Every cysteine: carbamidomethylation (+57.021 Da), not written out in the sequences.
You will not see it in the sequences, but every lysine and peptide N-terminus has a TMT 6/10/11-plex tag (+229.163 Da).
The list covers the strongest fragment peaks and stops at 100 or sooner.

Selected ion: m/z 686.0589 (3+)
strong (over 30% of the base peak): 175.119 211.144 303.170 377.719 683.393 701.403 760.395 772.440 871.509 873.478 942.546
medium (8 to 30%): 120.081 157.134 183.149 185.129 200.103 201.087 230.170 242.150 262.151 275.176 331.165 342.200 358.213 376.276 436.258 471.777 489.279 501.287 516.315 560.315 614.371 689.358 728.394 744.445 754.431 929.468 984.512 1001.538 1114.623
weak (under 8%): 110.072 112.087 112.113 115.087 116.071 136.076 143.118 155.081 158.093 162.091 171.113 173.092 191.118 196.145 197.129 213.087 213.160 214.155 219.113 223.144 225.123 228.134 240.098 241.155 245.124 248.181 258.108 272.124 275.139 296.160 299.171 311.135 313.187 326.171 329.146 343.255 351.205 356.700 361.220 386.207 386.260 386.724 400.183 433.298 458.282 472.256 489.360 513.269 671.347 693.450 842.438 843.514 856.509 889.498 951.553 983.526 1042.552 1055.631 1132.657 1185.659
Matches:
#1 GVDLSAVALQLAEAQVSR - firm, 99%
Modified residues: only the fixed ones | Intensity explained: 61% | Protein match: Methyltransferase domain-containing protein (Synpcc7942_0163, Q31RX4)
Ions assigned: 175.12 y1 +R | 262.15 y2 +S | 361.22 y3 +V | 489.28 y4 +Q | 560.32 y5 +A | 689.36 y6 +E | 760.40 y7 +A | 873.48 y8 +L | 1001.54 y9 +Q | 1114.62 y10 +L | 1185.66 y11 +A | 386.26 b2 +GV | 501.29 b3 +D | 614.37 b4 +L | 701.40 b5 +S | 772.44 b6 +A | 871.51 b7 +V | 942.55 b8 +A | 1055.63 b9 +L | 158.09 y1-NH3 | 245.12 y2-NH3 | 472.26 y4-NH3 | 671.35 y6-H2O | 983.53 y9-H2O | 984.51 y9-NH3 | 683.39 b5-H2O | 754.43 b6-H2O | 744.45 a6 | 843.51 a7 | 143.12 internal AV-CO | 157.13 internal AL-CO | 171.11 internal AV | 173.09 internal AE-CO | 185.13 internal AL | 200.10 internal AQ | 201.09 internal AE | 214.16 internal LQ-CO | 228.13 internal QV | 242.15 internal LQ | 272.12 internal AEA | 299.17 internal AQV | 311.14 internal EAQ-H2O | 313.19 internal ALQ | 329.15 internal EAQ | 400.18 internal AEAQ | 112.09 immonium R-NH3 | 230.17 whole tag

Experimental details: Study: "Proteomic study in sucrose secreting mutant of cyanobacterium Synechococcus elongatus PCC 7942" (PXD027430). Sample source (organism): Synechococcus elongatus PCC 7942 = FACHB-805. Sample conditions: strain: PCC 7942. The proteins underwent trypsin digestion. The peptides were measured on Q Exactive HF.